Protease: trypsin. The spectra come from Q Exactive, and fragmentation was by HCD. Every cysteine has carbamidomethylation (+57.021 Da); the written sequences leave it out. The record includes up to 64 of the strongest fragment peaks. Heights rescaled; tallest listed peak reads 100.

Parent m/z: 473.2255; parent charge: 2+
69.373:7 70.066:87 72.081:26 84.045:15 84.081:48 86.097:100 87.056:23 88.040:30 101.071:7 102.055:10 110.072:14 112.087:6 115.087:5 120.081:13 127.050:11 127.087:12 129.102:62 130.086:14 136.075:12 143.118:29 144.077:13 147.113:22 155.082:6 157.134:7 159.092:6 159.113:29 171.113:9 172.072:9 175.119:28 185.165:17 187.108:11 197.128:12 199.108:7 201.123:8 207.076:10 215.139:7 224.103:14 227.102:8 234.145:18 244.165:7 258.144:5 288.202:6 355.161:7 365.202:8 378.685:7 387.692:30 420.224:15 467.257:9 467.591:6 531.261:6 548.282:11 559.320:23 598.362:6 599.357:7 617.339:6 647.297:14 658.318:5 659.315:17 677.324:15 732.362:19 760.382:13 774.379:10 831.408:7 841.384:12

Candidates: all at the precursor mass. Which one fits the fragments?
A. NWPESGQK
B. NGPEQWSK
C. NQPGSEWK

B, that is, NGPEQWSK. Count of matched b and y ions: 2 for A, 8 for B and 2 for C.

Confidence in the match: 99%
Fragment assignments:
- y_1, 147.113
- y_2, 234.145
- y_3, 420.224
- y_4, 548.282
- y_5, 677.324
- y_6, 774.379
- y_6²⁺, 387.692
- b_2, 172.072
- y_1-H2O, 129.102
- y_1-NH3, 130.086
- y_4-NH3, 531.261
- y_5-H2O, 659.315
- y_6-H2O²⁺, 378.685
- a_1, 87.056
- a_2, 144.077
- PEQ internal, 355.161
- immonium P, 70.066
- immonium E-H2O, 84.045
- immonium K-NH3, 84.081
- immonium Q, 101.071
- immonium E, 102.055
- immonium W, 159.092